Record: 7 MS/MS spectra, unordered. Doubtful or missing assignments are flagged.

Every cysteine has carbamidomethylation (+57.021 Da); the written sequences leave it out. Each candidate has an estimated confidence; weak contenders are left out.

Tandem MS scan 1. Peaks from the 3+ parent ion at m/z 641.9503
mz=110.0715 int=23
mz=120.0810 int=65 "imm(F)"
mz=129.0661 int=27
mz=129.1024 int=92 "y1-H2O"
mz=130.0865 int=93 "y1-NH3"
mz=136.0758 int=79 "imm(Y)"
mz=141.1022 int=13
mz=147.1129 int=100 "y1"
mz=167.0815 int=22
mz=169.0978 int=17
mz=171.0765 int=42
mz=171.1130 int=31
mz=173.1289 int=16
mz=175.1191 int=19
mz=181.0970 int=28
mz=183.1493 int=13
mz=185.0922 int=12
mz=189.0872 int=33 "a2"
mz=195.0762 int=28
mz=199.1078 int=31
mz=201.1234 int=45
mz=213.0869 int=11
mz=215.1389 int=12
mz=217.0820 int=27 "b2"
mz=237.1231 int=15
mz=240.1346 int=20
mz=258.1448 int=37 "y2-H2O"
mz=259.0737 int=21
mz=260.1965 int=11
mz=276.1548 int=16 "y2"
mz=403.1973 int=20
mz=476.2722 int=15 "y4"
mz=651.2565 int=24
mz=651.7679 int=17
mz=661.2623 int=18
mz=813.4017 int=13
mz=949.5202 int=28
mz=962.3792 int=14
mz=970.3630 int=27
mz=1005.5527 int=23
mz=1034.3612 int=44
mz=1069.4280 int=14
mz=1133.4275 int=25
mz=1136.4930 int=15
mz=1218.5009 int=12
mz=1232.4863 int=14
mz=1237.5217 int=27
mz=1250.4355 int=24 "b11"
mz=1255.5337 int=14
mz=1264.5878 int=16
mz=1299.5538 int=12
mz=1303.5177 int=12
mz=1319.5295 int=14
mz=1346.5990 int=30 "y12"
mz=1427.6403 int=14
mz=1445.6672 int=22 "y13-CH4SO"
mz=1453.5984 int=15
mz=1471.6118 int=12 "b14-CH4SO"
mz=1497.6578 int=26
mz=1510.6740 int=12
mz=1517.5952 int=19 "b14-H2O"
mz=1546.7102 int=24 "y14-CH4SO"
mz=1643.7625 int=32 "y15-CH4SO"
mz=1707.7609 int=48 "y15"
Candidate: TDPTYPAGFM(+15.99)DVVSIEK + a calcium ion in place of two protons (+37.947 Da) (site open)
Estimated confidence: 0.40
Other possibilities: anything else, probability 0.60

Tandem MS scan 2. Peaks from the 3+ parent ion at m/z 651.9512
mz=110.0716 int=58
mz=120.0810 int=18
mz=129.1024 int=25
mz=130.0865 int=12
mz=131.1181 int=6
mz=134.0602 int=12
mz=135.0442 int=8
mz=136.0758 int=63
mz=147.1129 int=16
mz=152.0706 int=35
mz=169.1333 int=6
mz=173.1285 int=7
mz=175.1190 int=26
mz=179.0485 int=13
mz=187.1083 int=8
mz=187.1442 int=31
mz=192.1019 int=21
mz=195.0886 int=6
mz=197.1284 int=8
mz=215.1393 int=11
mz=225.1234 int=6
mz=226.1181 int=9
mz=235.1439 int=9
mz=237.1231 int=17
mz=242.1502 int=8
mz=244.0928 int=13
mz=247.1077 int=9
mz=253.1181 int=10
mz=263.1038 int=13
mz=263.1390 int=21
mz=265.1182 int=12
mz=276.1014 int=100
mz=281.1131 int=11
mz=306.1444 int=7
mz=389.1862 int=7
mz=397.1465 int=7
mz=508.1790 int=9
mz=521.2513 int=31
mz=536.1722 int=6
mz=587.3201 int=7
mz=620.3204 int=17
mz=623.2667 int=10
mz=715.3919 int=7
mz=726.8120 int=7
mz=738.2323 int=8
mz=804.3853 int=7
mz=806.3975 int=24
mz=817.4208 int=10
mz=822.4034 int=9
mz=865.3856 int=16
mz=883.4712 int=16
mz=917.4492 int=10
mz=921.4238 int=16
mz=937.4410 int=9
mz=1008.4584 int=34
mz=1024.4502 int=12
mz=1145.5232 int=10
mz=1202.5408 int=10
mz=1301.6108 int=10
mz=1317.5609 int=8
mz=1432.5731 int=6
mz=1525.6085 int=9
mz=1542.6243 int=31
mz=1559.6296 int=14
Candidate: unknown

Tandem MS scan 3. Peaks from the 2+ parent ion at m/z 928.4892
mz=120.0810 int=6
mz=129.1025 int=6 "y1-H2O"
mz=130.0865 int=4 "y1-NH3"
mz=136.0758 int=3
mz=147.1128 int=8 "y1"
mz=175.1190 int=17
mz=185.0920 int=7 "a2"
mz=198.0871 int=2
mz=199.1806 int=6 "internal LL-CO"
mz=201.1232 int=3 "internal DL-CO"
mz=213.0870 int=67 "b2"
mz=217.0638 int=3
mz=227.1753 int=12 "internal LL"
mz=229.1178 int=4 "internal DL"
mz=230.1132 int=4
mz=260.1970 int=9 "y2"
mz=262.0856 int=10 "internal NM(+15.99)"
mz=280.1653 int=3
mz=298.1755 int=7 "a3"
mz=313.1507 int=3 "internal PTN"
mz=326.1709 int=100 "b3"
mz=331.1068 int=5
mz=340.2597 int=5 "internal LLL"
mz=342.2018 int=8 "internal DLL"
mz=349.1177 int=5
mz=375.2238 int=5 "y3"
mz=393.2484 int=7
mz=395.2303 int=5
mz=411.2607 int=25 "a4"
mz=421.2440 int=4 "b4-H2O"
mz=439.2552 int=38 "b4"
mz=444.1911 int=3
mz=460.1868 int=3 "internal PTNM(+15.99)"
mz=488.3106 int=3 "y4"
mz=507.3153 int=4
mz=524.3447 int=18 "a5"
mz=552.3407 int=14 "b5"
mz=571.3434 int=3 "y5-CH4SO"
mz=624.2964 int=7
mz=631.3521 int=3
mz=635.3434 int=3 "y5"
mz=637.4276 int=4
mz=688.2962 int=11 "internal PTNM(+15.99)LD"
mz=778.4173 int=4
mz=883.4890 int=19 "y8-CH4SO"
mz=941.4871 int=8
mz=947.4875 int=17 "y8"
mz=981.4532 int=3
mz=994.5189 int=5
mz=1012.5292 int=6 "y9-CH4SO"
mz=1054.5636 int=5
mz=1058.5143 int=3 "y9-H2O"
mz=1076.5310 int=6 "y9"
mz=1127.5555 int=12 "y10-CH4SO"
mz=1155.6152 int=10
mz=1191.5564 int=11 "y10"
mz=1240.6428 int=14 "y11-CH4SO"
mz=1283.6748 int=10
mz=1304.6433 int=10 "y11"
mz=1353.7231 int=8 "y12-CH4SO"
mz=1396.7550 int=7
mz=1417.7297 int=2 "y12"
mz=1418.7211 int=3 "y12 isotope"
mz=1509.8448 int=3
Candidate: PDLLLLDEPTNM(+15.99)LDIK
Estimated confidence: 0.99

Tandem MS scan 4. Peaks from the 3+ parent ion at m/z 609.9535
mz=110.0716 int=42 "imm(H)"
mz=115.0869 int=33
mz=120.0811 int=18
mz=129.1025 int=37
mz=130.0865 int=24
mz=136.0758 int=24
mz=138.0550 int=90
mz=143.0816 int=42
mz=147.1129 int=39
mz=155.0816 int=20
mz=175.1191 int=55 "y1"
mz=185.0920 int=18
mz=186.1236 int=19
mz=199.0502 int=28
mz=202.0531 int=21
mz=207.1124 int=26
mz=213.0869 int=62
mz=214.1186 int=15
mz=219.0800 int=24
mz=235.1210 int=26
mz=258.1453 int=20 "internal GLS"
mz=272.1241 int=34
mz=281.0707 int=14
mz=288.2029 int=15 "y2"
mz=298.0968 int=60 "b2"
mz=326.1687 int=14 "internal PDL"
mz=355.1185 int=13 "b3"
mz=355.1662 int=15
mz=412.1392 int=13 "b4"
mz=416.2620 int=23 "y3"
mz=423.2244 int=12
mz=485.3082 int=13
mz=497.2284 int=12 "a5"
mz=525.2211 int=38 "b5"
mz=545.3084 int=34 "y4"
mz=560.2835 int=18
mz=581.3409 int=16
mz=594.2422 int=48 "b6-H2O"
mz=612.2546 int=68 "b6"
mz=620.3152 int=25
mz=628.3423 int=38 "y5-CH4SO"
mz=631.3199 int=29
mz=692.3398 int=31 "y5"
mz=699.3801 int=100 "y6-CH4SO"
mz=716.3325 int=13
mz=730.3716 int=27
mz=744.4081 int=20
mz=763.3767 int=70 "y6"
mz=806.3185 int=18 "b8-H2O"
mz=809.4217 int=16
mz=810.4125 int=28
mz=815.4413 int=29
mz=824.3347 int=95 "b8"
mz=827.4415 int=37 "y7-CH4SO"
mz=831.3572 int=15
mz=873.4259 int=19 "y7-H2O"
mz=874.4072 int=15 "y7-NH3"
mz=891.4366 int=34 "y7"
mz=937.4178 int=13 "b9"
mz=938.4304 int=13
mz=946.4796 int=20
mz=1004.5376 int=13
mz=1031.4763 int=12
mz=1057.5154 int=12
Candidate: CHGGLSPDLQAM(+15.99)EQIR
Estimated confidence: 0.99

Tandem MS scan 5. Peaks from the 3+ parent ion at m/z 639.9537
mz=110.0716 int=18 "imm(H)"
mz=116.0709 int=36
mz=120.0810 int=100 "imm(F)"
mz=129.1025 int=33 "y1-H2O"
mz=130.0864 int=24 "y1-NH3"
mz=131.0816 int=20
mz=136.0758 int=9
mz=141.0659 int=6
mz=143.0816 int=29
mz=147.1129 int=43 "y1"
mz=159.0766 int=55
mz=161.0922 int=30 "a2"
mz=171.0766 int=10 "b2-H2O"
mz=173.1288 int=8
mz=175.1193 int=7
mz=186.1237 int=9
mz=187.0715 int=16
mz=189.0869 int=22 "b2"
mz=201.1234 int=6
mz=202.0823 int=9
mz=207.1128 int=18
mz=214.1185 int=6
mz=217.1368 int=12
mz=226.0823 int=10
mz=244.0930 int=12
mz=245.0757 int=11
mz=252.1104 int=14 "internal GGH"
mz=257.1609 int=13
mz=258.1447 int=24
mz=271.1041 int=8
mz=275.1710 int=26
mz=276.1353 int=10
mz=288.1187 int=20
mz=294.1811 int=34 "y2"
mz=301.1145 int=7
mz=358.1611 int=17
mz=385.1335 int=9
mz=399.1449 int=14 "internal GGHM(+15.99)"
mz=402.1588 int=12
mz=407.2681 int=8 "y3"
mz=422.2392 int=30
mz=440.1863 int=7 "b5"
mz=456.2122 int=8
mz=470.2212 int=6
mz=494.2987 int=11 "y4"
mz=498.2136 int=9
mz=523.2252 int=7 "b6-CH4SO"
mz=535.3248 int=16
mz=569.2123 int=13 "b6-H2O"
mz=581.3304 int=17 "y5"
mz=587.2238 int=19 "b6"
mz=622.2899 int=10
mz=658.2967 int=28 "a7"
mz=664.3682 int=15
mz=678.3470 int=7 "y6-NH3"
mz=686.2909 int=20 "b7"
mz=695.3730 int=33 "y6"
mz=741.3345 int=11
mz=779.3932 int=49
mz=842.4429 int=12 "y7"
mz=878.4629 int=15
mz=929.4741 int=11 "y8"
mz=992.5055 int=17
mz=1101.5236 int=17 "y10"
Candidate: STGGHM(+15.99)VMGDSFNSSLFK
Estimated confidence: 0.99

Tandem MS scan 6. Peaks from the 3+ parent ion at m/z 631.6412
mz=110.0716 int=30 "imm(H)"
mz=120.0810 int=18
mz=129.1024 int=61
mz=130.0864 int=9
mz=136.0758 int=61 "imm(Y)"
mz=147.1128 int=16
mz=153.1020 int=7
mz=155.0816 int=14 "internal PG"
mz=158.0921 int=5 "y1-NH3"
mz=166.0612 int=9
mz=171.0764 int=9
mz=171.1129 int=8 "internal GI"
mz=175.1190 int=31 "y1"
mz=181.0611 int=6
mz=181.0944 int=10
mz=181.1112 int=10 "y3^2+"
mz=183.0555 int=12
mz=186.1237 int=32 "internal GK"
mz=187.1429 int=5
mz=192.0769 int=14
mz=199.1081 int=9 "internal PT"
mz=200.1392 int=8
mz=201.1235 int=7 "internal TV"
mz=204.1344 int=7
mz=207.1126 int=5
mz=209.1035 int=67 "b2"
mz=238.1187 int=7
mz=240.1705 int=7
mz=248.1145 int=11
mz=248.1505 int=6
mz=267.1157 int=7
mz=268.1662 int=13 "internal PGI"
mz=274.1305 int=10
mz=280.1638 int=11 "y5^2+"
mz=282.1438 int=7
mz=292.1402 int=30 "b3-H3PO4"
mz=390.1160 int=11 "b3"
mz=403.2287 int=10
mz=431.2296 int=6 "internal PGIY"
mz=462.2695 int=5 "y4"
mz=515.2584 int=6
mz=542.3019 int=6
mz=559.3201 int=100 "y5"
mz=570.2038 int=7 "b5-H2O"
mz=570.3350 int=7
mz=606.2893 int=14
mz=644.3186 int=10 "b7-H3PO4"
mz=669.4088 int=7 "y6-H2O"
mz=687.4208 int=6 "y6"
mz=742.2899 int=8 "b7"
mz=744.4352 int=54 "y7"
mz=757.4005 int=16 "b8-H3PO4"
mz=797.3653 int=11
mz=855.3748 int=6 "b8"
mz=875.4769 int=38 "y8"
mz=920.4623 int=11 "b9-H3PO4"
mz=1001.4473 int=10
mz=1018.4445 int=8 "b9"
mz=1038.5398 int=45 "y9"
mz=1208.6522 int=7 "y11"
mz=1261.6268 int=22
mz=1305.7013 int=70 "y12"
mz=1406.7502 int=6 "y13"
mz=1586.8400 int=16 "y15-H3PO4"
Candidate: AHT(+79.97)PTPGIYMGKPTVSR
Estimated confidence: 0.99

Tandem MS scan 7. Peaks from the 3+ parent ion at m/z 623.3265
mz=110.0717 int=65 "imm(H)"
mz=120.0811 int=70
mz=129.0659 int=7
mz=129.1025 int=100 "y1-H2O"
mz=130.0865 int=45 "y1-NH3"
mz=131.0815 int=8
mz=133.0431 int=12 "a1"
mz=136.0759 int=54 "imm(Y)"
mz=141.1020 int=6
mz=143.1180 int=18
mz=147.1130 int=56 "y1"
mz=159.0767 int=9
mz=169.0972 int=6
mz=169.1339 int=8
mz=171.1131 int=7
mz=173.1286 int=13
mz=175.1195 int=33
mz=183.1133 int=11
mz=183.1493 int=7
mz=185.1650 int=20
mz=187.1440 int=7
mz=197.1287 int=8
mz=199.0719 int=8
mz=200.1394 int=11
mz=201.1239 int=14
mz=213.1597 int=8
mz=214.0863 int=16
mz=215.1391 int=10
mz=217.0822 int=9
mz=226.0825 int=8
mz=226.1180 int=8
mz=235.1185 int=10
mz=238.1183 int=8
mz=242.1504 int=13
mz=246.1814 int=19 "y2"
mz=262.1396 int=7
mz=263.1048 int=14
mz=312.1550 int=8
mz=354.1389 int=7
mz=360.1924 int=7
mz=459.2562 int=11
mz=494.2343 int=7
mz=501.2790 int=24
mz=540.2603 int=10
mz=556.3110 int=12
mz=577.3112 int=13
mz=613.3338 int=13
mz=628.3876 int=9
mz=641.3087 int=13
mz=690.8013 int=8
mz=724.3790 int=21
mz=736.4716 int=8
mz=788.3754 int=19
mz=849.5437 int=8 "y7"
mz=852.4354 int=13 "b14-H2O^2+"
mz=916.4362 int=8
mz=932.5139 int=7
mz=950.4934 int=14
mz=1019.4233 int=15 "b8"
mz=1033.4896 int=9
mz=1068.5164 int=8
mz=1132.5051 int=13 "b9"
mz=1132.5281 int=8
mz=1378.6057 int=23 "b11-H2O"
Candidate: CKDDVYTHLYTLIVK
Estimated confidence: 0.60
Other possibilities: anything else, probability 0.40

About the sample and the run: The study covers Spodoptera frugiperda and Trichoplusia ni. The digesting enzyme was trypsin. Fragments with a clear isotope pattern were recalculated as singly charged ions.